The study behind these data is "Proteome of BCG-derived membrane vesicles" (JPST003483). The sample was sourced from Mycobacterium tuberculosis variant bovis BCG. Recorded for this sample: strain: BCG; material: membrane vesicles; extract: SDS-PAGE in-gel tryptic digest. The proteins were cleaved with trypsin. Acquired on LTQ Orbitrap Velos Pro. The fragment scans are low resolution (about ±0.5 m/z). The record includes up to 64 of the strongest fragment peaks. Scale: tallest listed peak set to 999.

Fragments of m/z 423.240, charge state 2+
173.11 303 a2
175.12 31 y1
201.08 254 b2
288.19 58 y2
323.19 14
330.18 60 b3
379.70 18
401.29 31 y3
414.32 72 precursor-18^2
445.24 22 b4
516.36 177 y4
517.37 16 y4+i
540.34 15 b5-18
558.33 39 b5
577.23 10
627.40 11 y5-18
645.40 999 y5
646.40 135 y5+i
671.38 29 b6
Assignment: SLEDIIR
Certainty: very strong
Close rivals: -
Mods: none; Elemental formula: C36H64N10O13; Theoretical neutral mass: 844.4654 Da; Cleavages seen: 5 of 6; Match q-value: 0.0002; Protein match: ESX-5 secretion system protein EccC5 (eccC5, P9WNA5); Location: 700-706; Protein's organism: Mycobacterium tuberculosis; Observed mass: 844.465 Da; Order not fixed by the main ion series: S1-L2